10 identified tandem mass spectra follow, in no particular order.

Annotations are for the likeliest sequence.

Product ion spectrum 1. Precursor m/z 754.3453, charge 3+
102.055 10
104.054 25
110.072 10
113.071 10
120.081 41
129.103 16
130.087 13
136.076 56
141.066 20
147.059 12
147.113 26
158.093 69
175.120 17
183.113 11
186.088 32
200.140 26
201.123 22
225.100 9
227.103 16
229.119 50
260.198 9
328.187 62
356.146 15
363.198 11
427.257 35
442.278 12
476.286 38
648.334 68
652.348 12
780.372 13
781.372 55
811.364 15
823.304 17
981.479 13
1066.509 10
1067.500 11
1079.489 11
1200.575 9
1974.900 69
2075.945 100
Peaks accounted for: 147.113 y1 +K, 260.198 y2 +L, 652.348 y5 +C[+71.0371]AF, 1974.900 y16, 2075.945 y17 +T, 186.088 b2 +NA, 129.103 y1-H2O, 130.087 y1-NH3, 158.093 a2, 102.055 Imm-E, 104.054 Imm-M, 120.081 Imm-F
Candidates:
#1 NATGDEERDFTEMLC[+71.0371]AFLK (prob. 90%)

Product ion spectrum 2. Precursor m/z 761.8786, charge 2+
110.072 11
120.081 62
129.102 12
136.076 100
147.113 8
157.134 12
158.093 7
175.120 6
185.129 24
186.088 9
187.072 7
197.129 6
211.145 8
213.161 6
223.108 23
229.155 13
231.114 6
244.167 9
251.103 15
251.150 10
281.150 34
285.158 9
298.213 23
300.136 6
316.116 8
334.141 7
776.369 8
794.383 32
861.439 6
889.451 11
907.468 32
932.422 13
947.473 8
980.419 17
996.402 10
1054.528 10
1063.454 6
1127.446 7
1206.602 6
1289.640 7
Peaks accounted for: 281.150 y2 +YV, 251.150 b2 +IH, 794.383 b7, 907.468 b8 +L, 1054.528 b9 +F, 776.369 b7-H2O, 889.451 b8-H2O, 158.093 internal AN-CO, 186.088 internal AN, 223.108 internal SY-CO, 251.103 internal SY, 110.072 Imm-H, 120.081 Imm-F, 136.076 Imm-Y
Candidates:
#1 IHEQANTLFTSYV (prob. 90%)

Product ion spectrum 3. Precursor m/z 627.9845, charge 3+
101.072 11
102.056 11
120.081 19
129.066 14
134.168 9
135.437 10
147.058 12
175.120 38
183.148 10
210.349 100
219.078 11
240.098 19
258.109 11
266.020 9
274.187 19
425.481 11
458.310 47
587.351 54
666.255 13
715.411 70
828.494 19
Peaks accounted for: 175.120 y1 +R, 274.187 y2 +V, 458.310 y4 +AL, 587.351 y5 +E, 715.411 y6 +Q, 828.494 y7 +L, 666.255 b6-H2O, 147.058 a1, 240.098 internal EQ-H2O, 258.109 internal EQ, 101.072 Imm-Q, 102.056 Imm-E
Candidates:
#1 C[+71.0371]SYATSIEQLQEALVR (prob. 90%)

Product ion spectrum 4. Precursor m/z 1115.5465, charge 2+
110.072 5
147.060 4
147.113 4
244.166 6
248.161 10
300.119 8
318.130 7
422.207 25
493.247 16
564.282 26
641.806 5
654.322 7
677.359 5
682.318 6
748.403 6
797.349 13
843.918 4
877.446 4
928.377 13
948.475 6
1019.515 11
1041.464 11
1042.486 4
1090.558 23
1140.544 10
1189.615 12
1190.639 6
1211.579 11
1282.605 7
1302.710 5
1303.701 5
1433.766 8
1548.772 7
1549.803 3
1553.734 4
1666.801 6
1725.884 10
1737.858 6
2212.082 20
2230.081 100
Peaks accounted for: 147.113 y1 +K, 248.161 y2 +T, 422.207 y3 +C[+71.0371], 493.247 y4 +A, 564.282 y5 +A, 677.359 y6 +I, 748.403 y7 +A, 877.446 y8 +E, 948.475 y9 +A, 1019.515 y10 +A, 1090.558 y11 +A, 1189.615 y12 +V, 1302.710 y13 +L, 1433.766 y14 +M, 1548.772 y15 +D, 318.130 b3 +STE, 682.318 b6 +INH, 797.349 b7 +D, 928.377 b8 +M, 1041.464 b9 +L, 1140.544 b10 +V, 1211.579 b11 +A, 1282.605 b12 +A, 641.806 b12^2, 1553.734 b15 +AEA, 1666.801 b16 +I, 1737.858 b17 +A, 1042.486 b20^2 +AC[+71.0371]T, 300.119 b3-H2O, 654.322 a6, 2230.081 parent, 110.072 Imm-H
Candidates:
#1 STEINHDMLVAAAEAIAAC[+71.0371]TK (prob. 90%)

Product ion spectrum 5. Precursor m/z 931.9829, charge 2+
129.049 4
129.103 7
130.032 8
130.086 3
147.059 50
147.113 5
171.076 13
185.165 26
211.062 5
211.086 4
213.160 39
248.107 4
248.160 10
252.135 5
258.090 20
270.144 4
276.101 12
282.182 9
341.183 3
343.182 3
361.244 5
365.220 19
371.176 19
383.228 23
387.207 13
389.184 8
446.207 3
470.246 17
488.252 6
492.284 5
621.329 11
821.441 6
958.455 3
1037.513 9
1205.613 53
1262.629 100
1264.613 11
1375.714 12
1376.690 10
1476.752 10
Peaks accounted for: 147.113 y1 +K, 248.160 y2 +T, 361.244 y3 +L, 492.284 y4 +M, 621.329 y5 +E, 821.441 y7 +SI, 1037.513 y9 +SE, 1205.613 y11 +PA, 1262.629 y12 +G, 1375.714 y13 +I, 1476.752 y14 +T, 213.160 b2 +IV, 387.207 b3 +C[+71.0371], 488.252 b4 +T, 129.103 y1-H2O, 130.086 y1-NH3, 470.246 b4-H2O, 185.165 a2, 248.107 internal C[+71.0371]T-CO, 258.090 internal C[+71.0371]T-H2O, 276.101 internal C[+71.0371]T, 371.176 internal C[+71.0371]TI-H2O, 389.184 internal C[+71.0371]TI, 446.207 internal C[+71.0371]TIG
Candidates:
#1 IVC[+71.0371]TIGPASESIEMLTK (prob. 90%)

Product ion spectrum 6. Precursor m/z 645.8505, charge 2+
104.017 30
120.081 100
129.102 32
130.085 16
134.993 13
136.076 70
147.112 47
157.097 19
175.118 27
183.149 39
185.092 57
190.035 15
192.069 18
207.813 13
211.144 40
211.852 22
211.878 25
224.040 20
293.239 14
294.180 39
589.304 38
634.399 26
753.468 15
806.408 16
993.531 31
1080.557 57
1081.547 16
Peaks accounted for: 147.112 y1 +K, 294.180 y2 +F, 634.399 y5 +LQV, 993.531 y8 +TEE, 1080.557 y9 +S, 589.304 y10^2 +P, 211.144 b2 +LP, 129.102 y1-H2O, 130.085 y1-NH3, 183.149 a2, 157.097 internal PS-CO, 185.092 internal PS, 120.081 Imm-F
Candidates:
#1 LPSTEELQVFK (prob. 99%)

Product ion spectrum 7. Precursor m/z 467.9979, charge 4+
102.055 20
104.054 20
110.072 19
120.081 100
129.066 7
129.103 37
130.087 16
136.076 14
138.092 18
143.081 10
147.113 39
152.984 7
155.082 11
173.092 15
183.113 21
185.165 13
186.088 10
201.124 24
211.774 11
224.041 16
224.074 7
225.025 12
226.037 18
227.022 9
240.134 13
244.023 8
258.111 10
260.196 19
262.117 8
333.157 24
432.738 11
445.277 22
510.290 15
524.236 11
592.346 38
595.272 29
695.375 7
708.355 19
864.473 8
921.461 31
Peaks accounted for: 147.113 y1 +K, 260.196 y2 +I, 445.277 y4 +NA, 592.346 y5 +F, 510.290 b4, 921.461 b8, 129.103 y1-H2O, 130.087 y1-NH3, 186.088 internal NA, 258.111 internal EQ, 262.117 internal FN, 333.157 internal FNA, 102.055 Imm-E, 104.054 Imm-M, 110.072 Imm-H, 120.081 Imm-F
Candidates:
#1 MKHLPAQDEQVFNAIK (prob. 90%)

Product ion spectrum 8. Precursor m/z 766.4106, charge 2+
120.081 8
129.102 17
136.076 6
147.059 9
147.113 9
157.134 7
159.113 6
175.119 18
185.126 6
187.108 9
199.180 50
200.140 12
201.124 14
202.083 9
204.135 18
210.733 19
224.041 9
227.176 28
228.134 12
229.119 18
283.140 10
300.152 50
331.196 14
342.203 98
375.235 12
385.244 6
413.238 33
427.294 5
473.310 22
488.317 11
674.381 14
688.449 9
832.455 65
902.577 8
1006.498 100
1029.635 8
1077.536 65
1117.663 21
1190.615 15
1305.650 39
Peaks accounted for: 175.119 y1 +R, 375.235 y3 +SI, 488.317 y4 +I, 674.381 y6 +GE, 832.455 y8 +GT, 1006.498 y9 +C[+71.0371], 1077.536 y10 +A, 1190.615 y11 +L, 1305.650 y12 +D, 227.176 b2 +IL, 342.203 b3 +D, 199.180 a2, 157.134 internal LA-CO, 185.126 internal LA, 201.124 internal IS, 229.119 internal LD, 413.238 internal LDLA
Candidates:
#1 ILDLAC[+71.0371]GTGEISIR (prob. 90%)

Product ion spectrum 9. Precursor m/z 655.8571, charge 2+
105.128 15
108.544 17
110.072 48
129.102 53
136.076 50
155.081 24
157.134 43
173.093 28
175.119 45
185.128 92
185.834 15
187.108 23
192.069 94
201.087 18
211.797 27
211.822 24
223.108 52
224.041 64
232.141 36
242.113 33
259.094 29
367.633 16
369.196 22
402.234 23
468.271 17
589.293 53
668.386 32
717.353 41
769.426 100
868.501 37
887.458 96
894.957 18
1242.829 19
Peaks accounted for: 175.119 y1 +R, 232.141 y2 +G, 369.196 y3 +H, 468.271 y4 +V, 668.386 y6 +SL, 769.426 y7 +T, 868.501 y8 +V, 185.128 b2 +LA, 157.134 a2, 110.072 Imm-H
Candidates:
#1 LAEEVTSLVHGR (prob. 99%)

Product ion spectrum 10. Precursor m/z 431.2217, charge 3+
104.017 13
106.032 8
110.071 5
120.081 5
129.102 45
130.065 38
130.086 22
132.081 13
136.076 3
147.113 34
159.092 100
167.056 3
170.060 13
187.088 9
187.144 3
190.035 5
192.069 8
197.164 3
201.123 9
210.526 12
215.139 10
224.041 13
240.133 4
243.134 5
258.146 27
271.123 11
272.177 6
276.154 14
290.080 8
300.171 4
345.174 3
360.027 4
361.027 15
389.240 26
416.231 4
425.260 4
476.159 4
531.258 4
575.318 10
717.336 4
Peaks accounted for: 147.113 y1 +K, 276.154 y2 +E, 389.240 y3 +L, 575.318 y4 +W, 416.231 b3 +KLC[+71.0371], 531.258 b4 +D, 717.336 b5 +W, 129.102 y1-H2O, 130.086 y1-NH3, 258.146 y2-H2O, 215.139 internal LE-CO, 243.134 internal LE, 272.177 internal WL-CO, 290.080 internal C[+71.0371]D, 300.171 internal WL, 476.159 internal C[+71.0371]DW, 159.092 Imm-W
Candidates:
#1 KLC[+71.0371]DWWLEK (prob. 90%)

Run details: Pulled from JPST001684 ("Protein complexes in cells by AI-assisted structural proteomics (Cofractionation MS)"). Source organism: Bacillus subtilis subsp. subtilis str. 168. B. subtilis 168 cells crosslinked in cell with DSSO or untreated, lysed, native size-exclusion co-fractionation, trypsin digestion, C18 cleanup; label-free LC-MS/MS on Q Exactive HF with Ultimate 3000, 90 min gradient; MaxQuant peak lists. Digest: trypsin.